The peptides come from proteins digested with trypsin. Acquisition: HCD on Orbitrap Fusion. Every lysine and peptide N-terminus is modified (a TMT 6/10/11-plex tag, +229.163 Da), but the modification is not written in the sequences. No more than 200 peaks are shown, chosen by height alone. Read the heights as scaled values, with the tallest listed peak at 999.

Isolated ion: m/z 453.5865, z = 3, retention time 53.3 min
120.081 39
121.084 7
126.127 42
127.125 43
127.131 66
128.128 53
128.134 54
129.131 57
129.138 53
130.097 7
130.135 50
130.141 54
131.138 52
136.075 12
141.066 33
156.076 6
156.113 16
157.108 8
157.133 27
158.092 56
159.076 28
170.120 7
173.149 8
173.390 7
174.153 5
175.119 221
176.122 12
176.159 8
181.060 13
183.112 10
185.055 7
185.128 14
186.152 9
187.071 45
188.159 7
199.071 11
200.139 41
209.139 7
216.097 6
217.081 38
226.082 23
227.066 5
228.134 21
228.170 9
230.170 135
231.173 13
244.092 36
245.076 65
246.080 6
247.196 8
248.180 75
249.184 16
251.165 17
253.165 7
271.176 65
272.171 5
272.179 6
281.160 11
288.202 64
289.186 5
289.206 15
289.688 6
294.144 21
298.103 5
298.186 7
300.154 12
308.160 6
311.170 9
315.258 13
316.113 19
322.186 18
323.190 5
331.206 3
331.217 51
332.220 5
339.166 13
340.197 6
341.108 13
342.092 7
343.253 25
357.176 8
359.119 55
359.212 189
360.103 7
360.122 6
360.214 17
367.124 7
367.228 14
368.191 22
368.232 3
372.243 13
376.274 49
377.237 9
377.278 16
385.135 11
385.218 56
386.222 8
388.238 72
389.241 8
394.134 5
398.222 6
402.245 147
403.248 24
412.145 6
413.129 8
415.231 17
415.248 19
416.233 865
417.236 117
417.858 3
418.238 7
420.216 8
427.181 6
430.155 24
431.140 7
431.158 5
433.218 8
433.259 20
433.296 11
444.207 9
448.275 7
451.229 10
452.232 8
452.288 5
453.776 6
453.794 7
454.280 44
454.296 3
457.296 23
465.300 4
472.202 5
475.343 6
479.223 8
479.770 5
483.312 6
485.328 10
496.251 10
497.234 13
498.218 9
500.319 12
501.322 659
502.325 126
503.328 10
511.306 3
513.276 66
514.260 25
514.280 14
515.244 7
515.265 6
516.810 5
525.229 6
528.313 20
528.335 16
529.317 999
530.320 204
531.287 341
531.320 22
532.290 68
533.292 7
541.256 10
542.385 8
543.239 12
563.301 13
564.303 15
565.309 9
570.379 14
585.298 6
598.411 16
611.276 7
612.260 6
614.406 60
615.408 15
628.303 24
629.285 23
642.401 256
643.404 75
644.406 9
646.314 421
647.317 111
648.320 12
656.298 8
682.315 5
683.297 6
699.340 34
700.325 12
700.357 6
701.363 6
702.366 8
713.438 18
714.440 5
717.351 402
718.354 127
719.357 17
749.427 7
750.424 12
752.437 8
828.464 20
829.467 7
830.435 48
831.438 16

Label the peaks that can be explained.
* 175.12 = y(1)
* 288.20 = y(2)
* 402.25 = y(3)
* 531.29 = y(4)
* 646.31 = y(5)
* 717.35 = y(6)
* 830.44 = y(7)
* 359.21 = b(1)
* 416.23 = b(2)
* 529.32 = b(3)
* 642.40 = b(4)
* 713.44 = b(5)
* 828.46 = b(6)
* 157.11 = y(1)-H2O
* 158.09 = y(1)-NH3
* 271.18 = y(2)-NH3
* 385.22 = y(3)-NH3
* 513.28 = y(4)-H2O
* 514.26 = y(4)-NH3
* 628.30 = y(5)-H2O
* 629.29 = y(5)-NH3
* 699.34 = y(6)-H2O
* 700.33 = y(6)-NH3
* 398.22 = b(2)-H2O
* 511.31 = b(3)-H2O
* 331.22 = a(1)
* 388.24 = a(2)
* 501.32 = a(3)
* 614.41 = a(4)
* 157.13 = int. LA-CO
* 159.08 = int. AD-CO
* 185.13 = int. LA
* 187.07 = int. AD
* 200.14 = int. NL-CO
* 216.10 = int. EN-CO
* 217.08 = int. DE-CO
* 226.08 = int. EN-H2O
* 227.07 = int. DE-H2O
* 228.13 = int. NL
* 244.09 = int. EN
* 245.08 = int. DE
* 298.10 = int. ADE-H2O
* 300.15 = int. LAD
* 316.11 = int. ADE
* 339.17 = int. ENL-H2O
* 341.11 = int. DEN-H2O
* 357.18 = int. ENL
* 359.12 = int. DEN
* 430.16 = int. ADEN
* 472.20 = int. DENL
* 230.17 = tag ion
* 126.13 = reporter ion
* 127.13 = reporter ion
* 127.13 = reporter ion
* 128.13 = reporter ion
* 128.13 = reporter ion
* 129.13 = reporter ion
* 129.14 = reporter ion
* 130.14 = reporter ion
* 130.14 = reporter ion
* 131.14 = reporter ion
* 176.12 = y(1) isotope
* 231.17 = tag ion isotope
* 246.08 = int. DE isotope
* 272.18 = y(2)-NH3 isotope
* 289.21 = y(2) isotope
* 332.22 = a(1) isotope
* 360.12 = int. DEN isotope
* 360.21 = b(1) isotope
* 386.22 = y(3)-NH3 isotope
* 389.24 = a(2) isotope
* 403.25 = y(3) isotope
* 417.24 = b(2) isotope
* 418.24 = b(2) 2nd isotope
* 431.16 = int. ADEN isotope
* 502.33 = a(3) isotope
* 503.33 = a(3) 2nd isotope
* 514.28 = y(4)-H2O isotope
* 515.27 = y(4)-NH3 isotope
* 530.32 = b(3) isotope
* 531.32 = b(3) 2nd isotope
* 532.29 = y(4) isotope
* 533.29 = y(4) 2nd isotope
* 615.41 = a(4) isotope
* 643.40 = b(4) isotope
* 644.41 = b(4) 2nd isotope
* 647.32 = y(5) isotope
* 648.32 = y(5) 2nd isotope
* 714.44 = b(5) isotope
* 718.35 = y(6) isotope
* 719.36 = y(6) 2nd isotope
* 829.47 = b(6) isotope
* 831.44 = y(7) isotope

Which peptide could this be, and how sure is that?
* EGILADENLR | firm, 99%